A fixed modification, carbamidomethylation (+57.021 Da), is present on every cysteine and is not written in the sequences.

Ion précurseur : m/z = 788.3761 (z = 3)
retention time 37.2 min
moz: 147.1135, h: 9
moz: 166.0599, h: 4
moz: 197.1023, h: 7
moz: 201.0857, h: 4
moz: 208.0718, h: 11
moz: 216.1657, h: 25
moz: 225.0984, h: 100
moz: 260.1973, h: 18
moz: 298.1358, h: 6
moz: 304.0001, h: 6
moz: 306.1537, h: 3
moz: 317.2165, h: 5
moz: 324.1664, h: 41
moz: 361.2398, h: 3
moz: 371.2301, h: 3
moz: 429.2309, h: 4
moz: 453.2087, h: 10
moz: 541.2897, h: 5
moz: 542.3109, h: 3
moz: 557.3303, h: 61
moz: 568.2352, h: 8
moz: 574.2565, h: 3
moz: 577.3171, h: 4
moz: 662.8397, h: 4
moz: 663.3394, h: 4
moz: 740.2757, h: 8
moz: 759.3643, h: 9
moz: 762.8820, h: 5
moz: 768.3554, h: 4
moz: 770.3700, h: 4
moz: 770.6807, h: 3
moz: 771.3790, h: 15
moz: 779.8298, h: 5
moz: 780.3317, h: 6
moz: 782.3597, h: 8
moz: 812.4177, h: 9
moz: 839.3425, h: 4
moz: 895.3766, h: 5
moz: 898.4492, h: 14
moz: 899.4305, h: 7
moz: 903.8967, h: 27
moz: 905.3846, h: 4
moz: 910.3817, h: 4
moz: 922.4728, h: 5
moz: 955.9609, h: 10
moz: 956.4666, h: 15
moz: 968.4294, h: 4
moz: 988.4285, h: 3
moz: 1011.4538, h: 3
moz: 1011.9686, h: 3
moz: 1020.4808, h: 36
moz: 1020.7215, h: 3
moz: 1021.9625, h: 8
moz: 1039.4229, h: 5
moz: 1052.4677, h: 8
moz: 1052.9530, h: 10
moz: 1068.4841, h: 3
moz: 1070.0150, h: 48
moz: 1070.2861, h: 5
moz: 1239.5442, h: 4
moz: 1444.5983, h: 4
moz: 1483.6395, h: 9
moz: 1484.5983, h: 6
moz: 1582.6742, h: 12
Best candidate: SHVEDGDVAEAPRAEQDPAELK
Match confidence: high, 99%
Could also be: none
Calculated monoisotopic mass: 2362.1037 Da; Bond coverage: 13 of 21; Residues whose order the peaks leave open: G6-D7, A11-E15, Q16-D17, P18-E20
Annotated peaks: 147.1135 -> y(1) | 260.1973 -> y(2) | 557.3303 -> y(5) | 662.8397 -> y(12) 2+ | 762.8820 -> y(14) 2+ | 812.4177 -> y(15) 2+ | 898.4492 -> y(17) 2+ | 955.9609 -> y(18) 2+ | 1020.4808 -> y(19) 2+ | 1070.0150 -> y(20) 2+ | 759.3643 -> y(21) 3+ | 225.0984 -> b(2) | 324.1664 -> b(3) | 453.2087 -> b(4) | 568.2352 -> b(5) | 740.2757 -> b(7) | 839.3425 -> b(8) | 910.3817 -> b(9) | 1039.4229 -> b(10) | 782.3597 -> b(15) 2+ | 903.8967 -> b(17) 2+ | 1052.4677 -> b(20) 2+ | 371.2301 -> y(3)-H2O | 1011.9686 -> y(19)-NH3 2+ | 306.1537 -> b(3)-H2O | 895.3766 -> b(17)-NH3 2+ | 197.1023 -> a(2) | 201.0857 -> internal-AE | 663.3394 -> y(12) 2+ iso1 | 956.4666 -> y(18) 2+ iso1

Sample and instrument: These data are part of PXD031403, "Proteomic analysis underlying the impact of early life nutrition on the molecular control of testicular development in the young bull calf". The sample comes from Bos taurus. The sample: material: testes parenchyma. Protein cleavage by trypsin. The spectra come from Q Exactive, and fragmentation was by HCD.